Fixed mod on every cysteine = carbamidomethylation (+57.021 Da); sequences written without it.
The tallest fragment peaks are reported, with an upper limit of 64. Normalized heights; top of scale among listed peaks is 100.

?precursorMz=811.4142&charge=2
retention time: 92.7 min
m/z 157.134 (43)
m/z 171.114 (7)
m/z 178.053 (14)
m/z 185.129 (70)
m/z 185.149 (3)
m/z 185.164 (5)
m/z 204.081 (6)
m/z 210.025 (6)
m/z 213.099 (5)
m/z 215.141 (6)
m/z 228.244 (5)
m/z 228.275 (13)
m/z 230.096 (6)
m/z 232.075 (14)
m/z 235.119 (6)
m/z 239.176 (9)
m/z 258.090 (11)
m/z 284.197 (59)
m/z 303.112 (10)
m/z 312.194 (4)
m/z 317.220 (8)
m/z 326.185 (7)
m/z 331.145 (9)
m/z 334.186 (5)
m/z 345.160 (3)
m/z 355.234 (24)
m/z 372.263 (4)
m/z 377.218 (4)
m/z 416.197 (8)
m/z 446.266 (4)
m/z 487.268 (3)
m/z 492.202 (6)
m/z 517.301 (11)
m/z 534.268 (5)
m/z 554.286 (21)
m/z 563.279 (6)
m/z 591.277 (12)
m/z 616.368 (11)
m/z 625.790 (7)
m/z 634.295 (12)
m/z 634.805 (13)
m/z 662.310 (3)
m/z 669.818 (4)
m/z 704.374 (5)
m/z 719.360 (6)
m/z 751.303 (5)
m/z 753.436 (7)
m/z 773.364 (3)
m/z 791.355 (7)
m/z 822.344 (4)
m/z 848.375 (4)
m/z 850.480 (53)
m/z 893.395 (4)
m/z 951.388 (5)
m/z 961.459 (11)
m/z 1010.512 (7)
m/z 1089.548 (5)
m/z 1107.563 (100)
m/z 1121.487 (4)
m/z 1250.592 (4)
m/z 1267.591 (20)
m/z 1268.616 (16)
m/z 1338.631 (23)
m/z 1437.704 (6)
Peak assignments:
1107.563  y10
185.129  b2
284.197  b3
850.480  y8
157.134  a2
355.234  b4
1338.631  y12
554.286  y10^2
1267.591  y11
232.075  internal AC
591.277  internal PCPHV
634.295  y11^2
258.090  internal CP
517.301  y5
616.368  y6
331.145  internal VAC
317.220  y3
625.790  y11-17^2
171.114  internal VA
1010.512  y9
753.436  y7
492.202  internal PCPH
1437.704  y13
719.360  y13^2
230.096  internal CP-28
204.081  internal AC-28
235.119  internal PH
334.186  internal PHV
1089.548  y10-18
534.268  internal PHVAE
377.218  y7^2
669.818  y12^2
446.266  y4
662.310  internal PCPHVA
Candidate: ALVACPCPHVAEGLK (confidence 99%)
Precursor mass error: +1.4 ppm | Backbone bonds with an ion: 11 of 14 | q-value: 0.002 | Neutral mass: 1620.814 Da | Termini: one end was not made by the enzyme

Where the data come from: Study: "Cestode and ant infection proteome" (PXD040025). Source organism: Temnothorax nylanderi. Cleaved with trypsin. Data were collected with HCD fragmentation on Q Exactive HF.